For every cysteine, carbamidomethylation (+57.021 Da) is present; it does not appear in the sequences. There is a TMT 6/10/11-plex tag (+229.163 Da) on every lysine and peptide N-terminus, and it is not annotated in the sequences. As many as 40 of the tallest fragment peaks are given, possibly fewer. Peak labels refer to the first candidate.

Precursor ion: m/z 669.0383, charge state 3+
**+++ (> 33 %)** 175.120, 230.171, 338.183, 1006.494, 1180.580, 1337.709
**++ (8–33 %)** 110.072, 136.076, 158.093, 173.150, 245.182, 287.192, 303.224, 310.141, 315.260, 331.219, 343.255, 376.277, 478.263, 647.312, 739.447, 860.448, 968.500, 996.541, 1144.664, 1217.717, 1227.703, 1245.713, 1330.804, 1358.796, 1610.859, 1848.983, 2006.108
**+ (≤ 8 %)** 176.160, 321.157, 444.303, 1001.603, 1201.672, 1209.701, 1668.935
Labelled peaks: [(175.120, "y1"), (338.183, "y2"), (647.312, "y5"), (343.255, "b1"), (1144.664, "b6"), (1245.713, "b7"), (1358.796, "b8"), (158.093, "y1-NH3"), (321.157, "y2-NH3"), (1227.703, "b7-H2O"), (315.260, "a1"), (1217.717, "a7"), (1330.804, "a8"), (310.141, "internal PPD"), (136.076, "Imm-Y"), (230.171, "cleaved tag")]
Proposed sequence: LGEKEETIPPDYR (almost certain)
Calculated mass: 2004.0934 Da
Intensity explained: 49%
Source protein: Calpastatin (CAST, P20810)
Residues: 470-482
Neutral mass: 2004.093 Da
Residues the ladder does not order: G2-E6, P9-D11

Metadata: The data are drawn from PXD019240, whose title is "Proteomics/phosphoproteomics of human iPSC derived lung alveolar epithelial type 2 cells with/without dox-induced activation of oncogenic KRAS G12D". Sampled organism(s): Homo sapiens. Proteolysis: trypsin. The peptides were measured on Q Exactive HF-X. Multiply charged fragments may be listed at their singly charged m/z, since the data were charge-deconvoluted.